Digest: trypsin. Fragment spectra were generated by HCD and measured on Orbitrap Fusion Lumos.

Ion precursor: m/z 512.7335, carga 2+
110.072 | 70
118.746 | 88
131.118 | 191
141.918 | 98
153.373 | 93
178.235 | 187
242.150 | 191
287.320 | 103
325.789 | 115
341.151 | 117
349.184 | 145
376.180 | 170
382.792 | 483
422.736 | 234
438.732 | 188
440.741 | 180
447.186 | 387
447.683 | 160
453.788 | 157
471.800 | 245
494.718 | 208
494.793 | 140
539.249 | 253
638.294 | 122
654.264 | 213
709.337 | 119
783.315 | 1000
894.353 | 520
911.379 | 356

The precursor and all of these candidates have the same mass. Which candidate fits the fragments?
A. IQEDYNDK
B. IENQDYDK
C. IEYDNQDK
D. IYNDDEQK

A fits best. Matched fragment ions of the b and y series: 6 for A, 1 for B, 1 for C and 1 for D.

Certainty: near certain, 99%
Labelled peaks: y3 +NDK 376.180, y4 +Y 539.249, y5 +D 654.264, y6 +E 783.315, y7 +Q 911.379, b2 +IQ 242.150, y7-NH3 894.353, y7-H2O^2+ 447.186, y7-NH3^2+ 447.683